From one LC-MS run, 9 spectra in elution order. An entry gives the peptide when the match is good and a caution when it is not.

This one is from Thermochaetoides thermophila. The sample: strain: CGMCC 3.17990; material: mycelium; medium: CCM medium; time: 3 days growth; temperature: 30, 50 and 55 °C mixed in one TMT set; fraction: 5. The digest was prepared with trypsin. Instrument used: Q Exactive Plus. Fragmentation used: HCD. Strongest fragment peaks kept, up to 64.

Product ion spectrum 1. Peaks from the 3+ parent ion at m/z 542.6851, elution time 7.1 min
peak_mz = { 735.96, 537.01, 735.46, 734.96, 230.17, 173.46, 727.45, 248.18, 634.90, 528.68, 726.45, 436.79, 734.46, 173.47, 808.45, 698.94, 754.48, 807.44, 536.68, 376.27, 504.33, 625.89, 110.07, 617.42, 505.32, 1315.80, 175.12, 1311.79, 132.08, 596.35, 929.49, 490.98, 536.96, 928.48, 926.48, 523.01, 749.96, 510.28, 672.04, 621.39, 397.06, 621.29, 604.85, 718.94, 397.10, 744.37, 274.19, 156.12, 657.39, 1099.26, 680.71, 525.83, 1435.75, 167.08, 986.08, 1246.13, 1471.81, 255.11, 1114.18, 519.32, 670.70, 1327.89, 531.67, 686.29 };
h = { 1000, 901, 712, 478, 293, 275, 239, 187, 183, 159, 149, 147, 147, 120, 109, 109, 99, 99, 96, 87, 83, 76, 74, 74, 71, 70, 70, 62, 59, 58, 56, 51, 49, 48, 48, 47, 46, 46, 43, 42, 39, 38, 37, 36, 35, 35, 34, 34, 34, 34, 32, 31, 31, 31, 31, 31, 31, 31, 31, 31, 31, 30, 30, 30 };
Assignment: [+229.1629]-RK[+229.1629]EHLQK[+229.1629]
Confidence: tentative, 55%
Ion assignments:
  110.07 immonium H
  230.17 intact tag
  376.27 y1
  436.79 b3²⁺
  504.33 y2
  505.32 b4²⁺
  536.68 p-H2O³⁺
  537.01 p-NH3³⁺
  617.42 y3
  625.89 b6²⁺
  754.48 y4

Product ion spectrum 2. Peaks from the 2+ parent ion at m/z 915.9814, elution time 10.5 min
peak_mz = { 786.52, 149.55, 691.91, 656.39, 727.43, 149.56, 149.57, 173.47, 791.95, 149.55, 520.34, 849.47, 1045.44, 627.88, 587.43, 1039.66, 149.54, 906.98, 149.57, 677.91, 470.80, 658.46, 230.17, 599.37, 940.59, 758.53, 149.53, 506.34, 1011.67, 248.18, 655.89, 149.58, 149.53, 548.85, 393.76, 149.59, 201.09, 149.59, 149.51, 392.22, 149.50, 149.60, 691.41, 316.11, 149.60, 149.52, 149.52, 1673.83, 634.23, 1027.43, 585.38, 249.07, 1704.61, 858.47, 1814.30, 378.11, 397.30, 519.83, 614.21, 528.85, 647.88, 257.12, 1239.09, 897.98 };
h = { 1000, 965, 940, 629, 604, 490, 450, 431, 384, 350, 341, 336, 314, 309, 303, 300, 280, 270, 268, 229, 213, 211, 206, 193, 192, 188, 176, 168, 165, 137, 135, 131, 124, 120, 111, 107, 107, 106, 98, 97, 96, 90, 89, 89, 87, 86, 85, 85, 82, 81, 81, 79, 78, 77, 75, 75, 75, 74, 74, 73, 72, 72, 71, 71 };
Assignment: none found

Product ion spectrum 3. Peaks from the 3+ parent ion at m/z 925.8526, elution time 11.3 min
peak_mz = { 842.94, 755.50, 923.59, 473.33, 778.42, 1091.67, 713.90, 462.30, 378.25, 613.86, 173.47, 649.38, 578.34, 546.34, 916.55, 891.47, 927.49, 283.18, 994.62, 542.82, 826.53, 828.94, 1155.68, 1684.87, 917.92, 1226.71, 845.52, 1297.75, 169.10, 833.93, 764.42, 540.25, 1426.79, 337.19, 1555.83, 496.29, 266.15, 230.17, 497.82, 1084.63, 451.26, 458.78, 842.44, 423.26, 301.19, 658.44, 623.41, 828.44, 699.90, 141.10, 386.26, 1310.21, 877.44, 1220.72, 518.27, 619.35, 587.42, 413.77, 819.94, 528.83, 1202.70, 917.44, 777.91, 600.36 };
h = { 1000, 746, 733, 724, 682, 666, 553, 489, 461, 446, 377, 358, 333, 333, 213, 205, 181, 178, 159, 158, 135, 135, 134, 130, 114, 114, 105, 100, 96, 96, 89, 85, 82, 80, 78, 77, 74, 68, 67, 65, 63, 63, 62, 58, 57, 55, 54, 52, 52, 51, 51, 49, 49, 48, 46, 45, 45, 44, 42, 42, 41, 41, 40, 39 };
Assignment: [+229.1629]-LTNLRRWQEEVLYWWPK[+229.1629]
Confidence: tentative, 40%
Ion assignments:
  473.33 y2
  649.38 b8²⁺
  713.90 b9²⁺
  778.42 b10²⁺
  828.44 y4-NH3
  1297.75 b8
  1426.79 b9
  1555.83 b10

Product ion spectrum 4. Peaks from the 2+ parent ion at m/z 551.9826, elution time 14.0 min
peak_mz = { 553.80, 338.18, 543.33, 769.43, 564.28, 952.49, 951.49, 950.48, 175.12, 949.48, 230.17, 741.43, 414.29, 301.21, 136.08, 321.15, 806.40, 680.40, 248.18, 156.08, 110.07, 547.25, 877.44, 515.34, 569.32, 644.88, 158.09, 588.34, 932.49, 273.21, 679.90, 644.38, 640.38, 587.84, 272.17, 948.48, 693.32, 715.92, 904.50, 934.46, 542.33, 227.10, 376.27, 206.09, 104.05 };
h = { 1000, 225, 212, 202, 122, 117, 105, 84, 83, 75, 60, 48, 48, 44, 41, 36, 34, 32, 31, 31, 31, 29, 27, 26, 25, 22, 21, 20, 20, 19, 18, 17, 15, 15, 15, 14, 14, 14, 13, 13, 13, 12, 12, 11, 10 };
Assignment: unknown

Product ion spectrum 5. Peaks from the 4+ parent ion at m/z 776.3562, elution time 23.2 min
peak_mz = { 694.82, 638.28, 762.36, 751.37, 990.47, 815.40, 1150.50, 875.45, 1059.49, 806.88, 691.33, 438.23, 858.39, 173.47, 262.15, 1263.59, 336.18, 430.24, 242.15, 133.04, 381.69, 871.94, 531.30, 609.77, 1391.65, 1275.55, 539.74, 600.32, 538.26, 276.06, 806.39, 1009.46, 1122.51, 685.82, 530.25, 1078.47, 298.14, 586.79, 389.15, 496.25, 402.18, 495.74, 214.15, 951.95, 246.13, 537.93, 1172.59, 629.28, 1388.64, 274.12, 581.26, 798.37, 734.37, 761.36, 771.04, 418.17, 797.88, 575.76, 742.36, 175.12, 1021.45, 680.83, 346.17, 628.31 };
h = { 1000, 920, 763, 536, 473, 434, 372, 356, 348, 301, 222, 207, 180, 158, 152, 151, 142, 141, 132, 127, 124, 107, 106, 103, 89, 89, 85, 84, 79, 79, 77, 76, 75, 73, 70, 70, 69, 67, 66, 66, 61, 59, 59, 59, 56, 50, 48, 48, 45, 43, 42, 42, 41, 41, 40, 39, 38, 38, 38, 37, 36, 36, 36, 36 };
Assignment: unassigned

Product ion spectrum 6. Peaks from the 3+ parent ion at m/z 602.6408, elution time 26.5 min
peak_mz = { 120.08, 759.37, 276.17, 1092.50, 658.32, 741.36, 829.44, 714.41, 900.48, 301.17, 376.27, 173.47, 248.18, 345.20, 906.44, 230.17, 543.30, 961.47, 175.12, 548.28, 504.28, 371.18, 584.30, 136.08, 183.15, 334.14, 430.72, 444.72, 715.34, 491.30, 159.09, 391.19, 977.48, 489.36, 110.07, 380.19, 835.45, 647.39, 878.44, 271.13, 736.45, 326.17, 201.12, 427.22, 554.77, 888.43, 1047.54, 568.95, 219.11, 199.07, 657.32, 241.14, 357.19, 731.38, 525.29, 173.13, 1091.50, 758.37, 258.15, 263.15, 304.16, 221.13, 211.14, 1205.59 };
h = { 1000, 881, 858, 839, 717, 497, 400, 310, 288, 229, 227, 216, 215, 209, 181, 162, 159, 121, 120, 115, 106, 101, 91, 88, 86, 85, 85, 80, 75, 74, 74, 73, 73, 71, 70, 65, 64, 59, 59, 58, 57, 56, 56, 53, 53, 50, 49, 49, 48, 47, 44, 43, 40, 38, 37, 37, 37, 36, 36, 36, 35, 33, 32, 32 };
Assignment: no reliable match

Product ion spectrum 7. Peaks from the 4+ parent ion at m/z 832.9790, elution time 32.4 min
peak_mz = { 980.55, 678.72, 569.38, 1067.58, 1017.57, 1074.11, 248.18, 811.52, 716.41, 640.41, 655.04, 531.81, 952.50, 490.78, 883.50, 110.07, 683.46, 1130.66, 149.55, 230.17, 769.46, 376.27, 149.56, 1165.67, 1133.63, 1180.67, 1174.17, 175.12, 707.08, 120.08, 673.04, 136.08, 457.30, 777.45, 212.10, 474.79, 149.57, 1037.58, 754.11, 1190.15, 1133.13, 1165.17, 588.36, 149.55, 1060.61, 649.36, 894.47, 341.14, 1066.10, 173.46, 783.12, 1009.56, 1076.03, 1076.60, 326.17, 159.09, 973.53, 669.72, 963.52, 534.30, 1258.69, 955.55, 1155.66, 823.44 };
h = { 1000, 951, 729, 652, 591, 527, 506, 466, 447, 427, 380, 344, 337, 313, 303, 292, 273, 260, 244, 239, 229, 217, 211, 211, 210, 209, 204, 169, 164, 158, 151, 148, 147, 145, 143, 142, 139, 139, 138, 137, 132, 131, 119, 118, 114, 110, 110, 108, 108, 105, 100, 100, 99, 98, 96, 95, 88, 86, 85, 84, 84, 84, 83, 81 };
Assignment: unknown

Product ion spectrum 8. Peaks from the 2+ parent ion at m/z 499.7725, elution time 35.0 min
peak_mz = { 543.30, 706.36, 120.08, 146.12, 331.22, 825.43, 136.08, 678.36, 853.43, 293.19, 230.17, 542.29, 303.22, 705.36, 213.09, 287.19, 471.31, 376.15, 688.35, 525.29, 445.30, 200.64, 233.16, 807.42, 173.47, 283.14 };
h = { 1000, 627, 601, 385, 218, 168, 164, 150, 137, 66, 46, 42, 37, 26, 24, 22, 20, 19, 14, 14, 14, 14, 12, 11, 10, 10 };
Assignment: not identified

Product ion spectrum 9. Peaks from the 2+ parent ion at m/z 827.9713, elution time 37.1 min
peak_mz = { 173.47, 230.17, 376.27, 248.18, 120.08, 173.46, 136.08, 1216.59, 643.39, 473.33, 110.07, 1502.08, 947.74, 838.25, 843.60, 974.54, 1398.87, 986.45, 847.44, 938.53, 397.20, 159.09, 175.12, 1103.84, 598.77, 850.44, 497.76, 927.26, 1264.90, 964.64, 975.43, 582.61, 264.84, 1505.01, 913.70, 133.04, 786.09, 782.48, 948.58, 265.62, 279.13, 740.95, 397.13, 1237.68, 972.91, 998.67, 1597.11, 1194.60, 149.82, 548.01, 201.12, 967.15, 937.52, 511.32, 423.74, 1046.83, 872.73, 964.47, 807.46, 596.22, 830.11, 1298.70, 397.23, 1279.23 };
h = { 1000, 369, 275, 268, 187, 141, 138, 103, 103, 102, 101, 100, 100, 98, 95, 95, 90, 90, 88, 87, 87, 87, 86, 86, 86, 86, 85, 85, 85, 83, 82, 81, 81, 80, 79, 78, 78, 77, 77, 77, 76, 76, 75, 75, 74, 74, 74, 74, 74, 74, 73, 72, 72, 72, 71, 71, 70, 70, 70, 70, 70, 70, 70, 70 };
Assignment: no peptide assigned